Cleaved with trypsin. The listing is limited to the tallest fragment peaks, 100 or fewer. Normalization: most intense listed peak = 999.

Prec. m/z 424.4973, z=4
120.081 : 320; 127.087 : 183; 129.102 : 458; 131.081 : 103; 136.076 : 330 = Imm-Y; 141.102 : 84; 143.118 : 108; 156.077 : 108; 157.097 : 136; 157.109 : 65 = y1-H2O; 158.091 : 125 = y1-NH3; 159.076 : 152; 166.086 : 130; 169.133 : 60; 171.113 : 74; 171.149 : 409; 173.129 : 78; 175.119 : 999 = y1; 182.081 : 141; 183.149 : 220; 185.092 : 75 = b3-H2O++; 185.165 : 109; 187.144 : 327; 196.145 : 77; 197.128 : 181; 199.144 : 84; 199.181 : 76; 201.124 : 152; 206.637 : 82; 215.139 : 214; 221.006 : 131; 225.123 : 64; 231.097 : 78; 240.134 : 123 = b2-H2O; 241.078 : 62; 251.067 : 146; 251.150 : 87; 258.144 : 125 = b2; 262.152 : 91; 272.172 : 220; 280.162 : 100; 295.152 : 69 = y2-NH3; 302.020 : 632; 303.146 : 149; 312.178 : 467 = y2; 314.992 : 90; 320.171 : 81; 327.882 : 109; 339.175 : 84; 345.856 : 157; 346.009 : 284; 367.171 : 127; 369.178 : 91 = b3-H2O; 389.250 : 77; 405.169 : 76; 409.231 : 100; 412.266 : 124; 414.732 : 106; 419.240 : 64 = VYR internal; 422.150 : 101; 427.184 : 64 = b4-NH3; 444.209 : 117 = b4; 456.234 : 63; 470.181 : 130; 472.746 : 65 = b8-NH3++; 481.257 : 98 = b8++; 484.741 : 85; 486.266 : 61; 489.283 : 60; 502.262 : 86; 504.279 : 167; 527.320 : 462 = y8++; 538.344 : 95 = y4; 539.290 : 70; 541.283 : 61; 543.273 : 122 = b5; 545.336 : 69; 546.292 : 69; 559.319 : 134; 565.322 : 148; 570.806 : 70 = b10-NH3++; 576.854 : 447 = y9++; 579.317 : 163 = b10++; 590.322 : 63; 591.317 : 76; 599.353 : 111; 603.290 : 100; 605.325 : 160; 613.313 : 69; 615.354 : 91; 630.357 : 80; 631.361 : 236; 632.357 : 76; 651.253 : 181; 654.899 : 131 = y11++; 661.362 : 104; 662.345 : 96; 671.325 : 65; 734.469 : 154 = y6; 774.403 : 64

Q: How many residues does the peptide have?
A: Number of residues: 14.

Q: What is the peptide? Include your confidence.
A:
1) KEEGVVYRPVIIHR	0.99

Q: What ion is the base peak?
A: m/z 175.119 is labelled y1, which refers to the last residue (R), charge 1+.

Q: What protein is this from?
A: threonine--tRNA ligase (PTSG_08435, F2UJP0, Salpingoeca rosetta), residues 583 to 596.

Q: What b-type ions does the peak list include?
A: b2, b4, b5, b8 and b10.

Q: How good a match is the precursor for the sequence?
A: A theoretical m/z of 424.4980 puts the error at -1.6 ppm.